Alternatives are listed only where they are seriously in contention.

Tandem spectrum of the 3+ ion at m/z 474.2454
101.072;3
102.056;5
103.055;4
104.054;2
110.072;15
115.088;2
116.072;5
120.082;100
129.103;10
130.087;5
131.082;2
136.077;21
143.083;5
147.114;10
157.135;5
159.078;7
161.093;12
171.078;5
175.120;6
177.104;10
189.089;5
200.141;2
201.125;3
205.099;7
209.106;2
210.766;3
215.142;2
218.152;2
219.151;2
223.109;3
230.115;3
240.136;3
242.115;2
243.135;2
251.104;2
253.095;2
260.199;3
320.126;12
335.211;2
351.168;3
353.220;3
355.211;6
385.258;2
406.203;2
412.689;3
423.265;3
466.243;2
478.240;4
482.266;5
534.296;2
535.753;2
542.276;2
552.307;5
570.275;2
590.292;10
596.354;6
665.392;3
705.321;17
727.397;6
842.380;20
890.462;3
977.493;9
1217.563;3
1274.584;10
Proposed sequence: TSAALSYMLQHAK
Match probability: 0.99
Modifications: none
Formula: C62H101N17O19S
Mass error: -2.6 ppm
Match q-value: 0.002
Source protein: L-asparaginase 1 (ansA, P26900)
Protein's organism: Bacillus subtilis
Measured neutral mass: 1419.714 Da
Termini: one end was not made by the enzyme
Fragment matches:
m/z 136.077: Imm-Y
m/z 110.072: Imm-H
m/z 161.093: a_2
m/z 147.114: y_1
m/z 129.103: y_1-H2O
m/z 977.493: y_8
m/z 727.397: y_6
m/z 596.354: y_5
m/z 355.211: y_3
m/z 171.078: b_2-H2O
m/z 189.089: b_2
m/z 130.087: y_1-NH3
m/z 890.462: y_7
m/z 101.072: Imm-Q
m/z 230.115: int SAA
m/z 201.125: y_2-NH3
m/z 218.152: y_2
m/z 104.054: Imm-M
m/z 466.243: y_4-NH3
m/z 242.115: b_3-H2O
m/z 200.141: y_2-H2O

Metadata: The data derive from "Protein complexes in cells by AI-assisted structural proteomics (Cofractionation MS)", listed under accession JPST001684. The material is from Bacillus subtilis subsp. subtilis str. 168. Sample details: strain: 168. Cleavage enzyme: trypsin. The mass spectrometer used for acquisition was Q Exactive.